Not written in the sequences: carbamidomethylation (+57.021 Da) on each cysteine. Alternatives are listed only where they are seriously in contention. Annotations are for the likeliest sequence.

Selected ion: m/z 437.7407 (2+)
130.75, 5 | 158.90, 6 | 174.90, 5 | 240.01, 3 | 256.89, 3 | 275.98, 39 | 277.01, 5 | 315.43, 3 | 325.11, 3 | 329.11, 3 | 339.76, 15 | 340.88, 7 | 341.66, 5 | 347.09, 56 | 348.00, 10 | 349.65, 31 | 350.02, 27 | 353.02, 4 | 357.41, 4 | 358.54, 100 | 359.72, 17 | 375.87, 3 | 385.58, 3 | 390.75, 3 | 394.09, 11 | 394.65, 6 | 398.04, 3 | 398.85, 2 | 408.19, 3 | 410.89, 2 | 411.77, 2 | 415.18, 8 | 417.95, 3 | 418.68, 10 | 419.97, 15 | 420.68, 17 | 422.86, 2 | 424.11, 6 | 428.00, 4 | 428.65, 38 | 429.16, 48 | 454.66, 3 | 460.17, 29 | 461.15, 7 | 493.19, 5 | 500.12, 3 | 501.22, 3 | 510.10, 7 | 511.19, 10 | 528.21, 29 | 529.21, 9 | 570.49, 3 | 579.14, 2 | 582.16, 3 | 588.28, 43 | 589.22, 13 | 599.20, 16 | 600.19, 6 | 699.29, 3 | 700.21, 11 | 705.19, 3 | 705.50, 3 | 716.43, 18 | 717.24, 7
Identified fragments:
| m/z | ion |
|---|---|
| 275.98 | y2 |
| 347.09 | y3 |
| 460.17 | y4 |
| 588.28 | y5 |
| 716.43 | y6 |
| 358.54 | y6++ |
| 394.09 | y7++ |
| 158.90 | b2 |
| 415.18 | b4 |
| 528.21 | b5 |
| 599.20 | b6 |
| 700.21 | b7 |
| 329.11 | y3-H2O |
| 699.29 | y6-NH3 |
| 398.04 | b4-NH3 |
| 510.10 | b5-H2O |
| 511.19 | b5-NH3 |
| 582.16 | b6-NH3 |
| 428.65 | parent-H2O++ |
| 461.15 | y4 M+1 |
| 529.21 | b5 M+1 |
| 589.22 | y5 M+1 |
| 600.19 | b6 M+1 |
| 717.24 | y6 M+1 |
Sequence: SAQQLATR - very strong, 99%
Molecular formula: C35H63N13O13; Precursor error: +0.0 ppm; Share of listed intensity explained: 61%

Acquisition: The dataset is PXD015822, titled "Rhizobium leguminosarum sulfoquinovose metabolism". The sample was obtained from Rhizobium cf. leguminosarum. Recorded for this sample: material: whole cell lysate; treatment: sulfoquinovose. Enzyme: trypsin. The spectra come from LTQ Orbitrap Elite, and fragmentation was by CID. Fragment masses are of low resolution, good to about 0.5 m/z.